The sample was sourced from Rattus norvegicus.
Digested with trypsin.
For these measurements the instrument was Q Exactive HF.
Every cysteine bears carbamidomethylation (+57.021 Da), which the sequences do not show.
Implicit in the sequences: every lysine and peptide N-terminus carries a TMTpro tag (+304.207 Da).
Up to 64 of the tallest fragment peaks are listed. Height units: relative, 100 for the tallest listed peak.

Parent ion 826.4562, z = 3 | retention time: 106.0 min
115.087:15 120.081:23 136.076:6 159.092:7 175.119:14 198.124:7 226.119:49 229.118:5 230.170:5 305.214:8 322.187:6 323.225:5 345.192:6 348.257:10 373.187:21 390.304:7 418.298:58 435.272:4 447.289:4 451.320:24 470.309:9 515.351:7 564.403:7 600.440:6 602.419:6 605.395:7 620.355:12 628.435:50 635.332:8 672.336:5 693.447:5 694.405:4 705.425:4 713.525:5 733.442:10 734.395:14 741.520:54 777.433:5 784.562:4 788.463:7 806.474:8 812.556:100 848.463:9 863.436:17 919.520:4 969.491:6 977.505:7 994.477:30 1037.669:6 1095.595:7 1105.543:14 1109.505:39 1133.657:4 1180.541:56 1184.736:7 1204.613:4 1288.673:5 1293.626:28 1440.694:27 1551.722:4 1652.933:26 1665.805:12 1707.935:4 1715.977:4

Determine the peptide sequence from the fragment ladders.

The precursor ion at m/z 826.4562 carries charge 3+, so its neutral mass is 2476.347 Da.

y series read C-terminus first; origin at water plus a proton (19.018):
y1 175.119: +156.101 = R
y2 322.187: +147.068 = F
y3 435.272: +113.085 = L/I
y5 620.355: +185.083 = a gap that may be A + N, or G + Q (this step gives no order)
y6 734.395: +114.040 = N
y7 863.436: +129.041 = E
y8 994.477: +131.041 = M
y9 1109.505: +115.028 = D
y10 1180.541: +71.036 = A
y11 1293.626: +113.085 = L/I
y12 1440.694: +147.068 = F
y14 1665.805: +225.111 = a gap that may be P + Q (this step gives no order)
Between the last y ion and the whole peptide (MH+): 811.55 = residues not identified by this step

b series (read from the N-terminus; start 1.007, a proton):
b1 418.298: +417.291 = L/I with the terminal +304.21
b2 515.351: +97.053 = P
b3 628.435: +113.084 = L/I
b4 741.520: +113.085 = L/I
b5 812.556: +71.036 = A
b7 1037.669: +225.113 = a gap that may be P + Q (this step gives no order)
b8 1184.736: +147.067 = F

Result: LPLLA<gap 225.113>FLADMEN<gap 185.083>LFR, incomplete where a mass is shown. Leu and Ile weigh the same, so both are written L.

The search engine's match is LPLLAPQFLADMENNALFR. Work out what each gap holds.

225.113 Da is PQ, whose residues add up to 225.111.
185.083 Da is NA, whose residues add up to 185.080.
Whole peptide: calculated 2476.347 Da, measured 2476.347.

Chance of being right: 99%
Fragment assignments: 120.081 = Imm-F, 175.119 = y1, 198.124 = PQ-CO internal, 226.119 = PQ internal, 305.214 = cleaved tag, 322.187 = y2, 373.187 = PQF internal, 390.304 = a1, 418.298 = b1, 435.272 = y3, 515.351 = b2, 600.440 = a3, 620.355 = y5, 628.435 = b3, 672.336 = PQFLAD internal, 713.525 = a4, 734.395 = y6, 741.520 = b4, 784.562 = a5, 812.556 = b5, 863.436 = y7, 994.477 = y8, 1037.669 = b7, 1109.505 = y9, 1180.541 = y10, 1184.736 = b8, 1293.626 = y11, 1440.694 = y12, 1551.722 = y13-NH3, 1665.805 = y14